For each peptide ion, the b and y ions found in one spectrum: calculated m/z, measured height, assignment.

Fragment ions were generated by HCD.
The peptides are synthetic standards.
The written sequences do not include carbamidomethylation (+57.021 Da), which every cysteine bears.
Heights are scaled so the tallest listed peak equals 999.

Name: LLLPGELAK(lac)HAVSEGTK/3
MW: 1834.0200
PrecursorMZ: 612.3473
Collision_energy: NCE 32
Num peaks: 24
147.113 35 y1+
227.175 876 b2+
248.160 36 y2+
305.182 93 y3+
340.259 75 b3+
414.714 33 y8++
434.225 23 y4+
514.772 6 y9++
521.257 117 y5+
550.291 16 y10++
606.833 75 y11++
620.325 60 y6+
671.354 29 y12++
691.362 118 y7+
699.865 118 y13++
748.391 999 y14++
804.933 202 y15++
828.421 151 y8+
861.475 8 y16++
1028.537 43 y9+
1099.574 41 y10+
1212.658 25 y11+
1398.722 10 y13+
1495.775 3 y14+

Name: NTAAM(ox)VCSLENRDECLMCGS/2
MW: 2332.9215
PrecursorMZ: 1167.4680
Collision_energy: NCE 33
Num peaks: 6
106.050 48 y1+
216.098 999 b2+
287.135 432 b3+
358.172 485 b4+
505.208 199 b5+
1241.471 81 y10+

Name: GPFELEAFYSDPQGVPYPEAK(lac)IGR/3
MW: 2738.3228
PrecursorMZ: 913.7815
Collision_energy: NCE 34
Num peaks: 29
155.081 22 b2+
175.119 27 y1+
232.140 25 y2+
302.150 27 b3+
345.224 18 y3+
421.740 121 y7++
431.193 41 b4+
503.272 15 y8++
544.277 29 b5+
545.341 15 y4+
551.798 22 y9++
616.378 73 y5+
673.319 39 b6+
744.356 42 b7+
745.420 33 y6+
842.473 346 y7+
891.425 62 b8+
1005.536 37 y8+
1054.488 33 b9+
1102.589 999 y9+
1141.520 12 b10+
1201.658 14 y10+
1256.547 47 b11+
1258.679 34 y11+
1353.600 4 b12+
1481.658 5 b13+
1483.790 7 y13+
1538.680 14 b14+
1637.748 6 b15+

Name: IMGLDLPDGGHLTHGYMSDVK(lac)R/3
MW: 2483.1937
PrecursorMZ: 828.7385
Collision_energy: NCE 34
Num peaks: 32
175.119 166 y1+
245.132 280 b2+
302.153 417 b3+
375.235 46 y2+
415.237 14 b4+
474.303 335 y3+
530.264 117 b5+
582.777 33 y9++
589.330 38 y4+
633.301 19 y10++
676.362 110 y5+
758.372 75 y12++
786.883 30 y13++
807.403 124 y6+
815.394 450 y14++
872.907 100 y15++
921.434 999 y16++
969.471 46 b10+
970.466 123 y7+
977.976 311 y17++
1027.488 495 y8+
1035.489 227 y18++
1092.031 43 y19++
1120.542 235 y20++
1164.547 388 y9+
1186.062 33 y21++
1265.594 440 y10+
1378.678 206 y11+
1515.737 29 y12+
1629.780 29 y14+
1744.807 18 y15+
1841.860 53 y16+

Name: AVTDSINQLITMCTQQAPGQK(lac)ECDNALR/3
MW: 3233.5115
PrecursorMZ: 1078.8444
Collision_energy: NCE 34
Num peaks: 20
171.113 328 b2+
175.119 598 y1+
272.160 159 b3+
288.203 293 y2+
359.240 218 y3+
387.187 130 b4+
473.283 999 y4+
474.219 267 b5+
587.304 160 b6+
588.310 288 y5+
631.793 44 y10++
701.346 145 b7+
829.405 352 b8+
942.489 481 b9+
974.436 34 y16++
1055.573 190 b10+
1156.621 97 b11+
1262.579 156 y10+
1287.661 47 b12+
1381.625 44 b24++

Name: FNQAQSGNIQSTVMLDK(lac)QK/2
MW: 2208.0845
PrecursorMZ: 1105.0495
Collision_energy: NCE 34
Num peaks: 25
147.113 54 y1+
262.119 494 b2+
275.171 182 y2+
390.177 679 b3+
461.214 422 b4+
475.287 832 y3+
589.273 123 b5+
590.314 870 y4+
676.305 40 b6+
703.398 655 y5+
733.326 35 b7+
834.439 999 y6+
847.369 51 b8+
933.507 377 y7+
960.453 127 b9+
1034.555 270 y8+
1088.512 41 b10+
1121.587 617 y9+
1249.646 408 y10+
1362.730 239 y11+
1476.773 123 y12+
1533.794 303 y13+
1620.826 339 y14+
1748.885 51 y15+
1819.922 67 y16+

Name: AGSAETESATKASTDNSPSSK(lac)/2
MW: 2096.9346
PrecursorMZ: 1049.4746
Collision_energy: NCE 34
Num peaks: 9
219.134 786 y1+
287.135 615 b4+
306.166 480 y2+
393.198 371 y3+
416.178 317 b5+
733.300 999 b8+
906.411 447 y17++
1033.480 727 b11+
1811.814 651 y17+